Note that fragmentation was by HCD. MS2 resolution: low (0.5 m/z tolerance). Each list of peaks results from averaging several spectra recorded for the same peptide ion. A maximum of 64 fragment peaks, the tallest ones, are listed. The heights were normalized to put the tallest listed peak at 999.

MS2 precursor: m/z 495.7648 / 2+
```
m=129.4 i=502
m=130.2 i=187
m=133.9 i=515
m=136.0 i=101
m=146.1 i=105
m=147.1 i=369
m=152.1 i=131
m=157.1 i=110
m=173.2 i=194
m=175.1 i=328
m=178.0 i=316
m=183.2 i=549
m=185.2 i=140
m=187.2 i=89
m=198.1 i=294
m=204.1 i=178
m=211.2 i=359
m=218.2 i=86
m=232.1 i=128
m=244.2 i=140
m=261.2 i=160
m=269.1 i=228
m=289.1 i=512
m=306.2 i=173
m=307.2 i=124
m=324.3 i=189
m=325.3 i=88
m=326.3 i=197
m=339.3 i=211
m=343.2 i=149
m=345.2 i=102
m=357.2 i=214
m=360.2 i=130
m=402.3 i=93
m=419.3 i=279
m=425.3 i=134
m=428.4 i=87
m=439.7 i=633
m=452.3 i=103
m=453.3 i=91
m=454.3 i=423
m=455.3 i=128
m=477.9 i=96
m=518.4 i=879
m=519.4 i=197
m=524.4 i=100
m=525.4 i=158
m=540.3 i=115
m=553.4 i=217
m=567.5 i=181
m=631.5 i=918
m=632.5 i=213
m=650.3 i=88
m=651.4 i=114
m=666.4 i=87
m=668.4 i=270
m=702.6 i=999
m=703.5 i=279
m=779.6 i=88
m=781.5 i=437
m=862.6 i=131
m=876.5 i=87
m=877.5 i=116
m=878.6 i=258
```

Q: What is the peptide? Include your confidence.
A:
1. AGC(+57.02)AIVIMR | very high, 99%

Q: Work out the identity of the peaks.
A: 175.1 y1+ | 261.2 a3+ | 289.1 b3+ | 306.2 y2+ | 360.2 b4+ | 402.3 y3-NH3+ | 419.3 y3+ | 518.4 y4+ | 519.4 y4+ isotope | 631.5 y5+ | 632.5 y5+ isotope | 702.6 y6+ | 703.5 y6+ isotope | 862.6 y7+

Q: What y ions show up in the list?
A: y1, y2, y3, y4, y5, y6 and y7.

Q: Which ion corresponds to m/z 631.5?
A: The peak at m/z 631.5 is y5+: the last 5 residues (IVIMR), charge 1+.

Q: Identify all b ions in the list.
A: b3 and b4.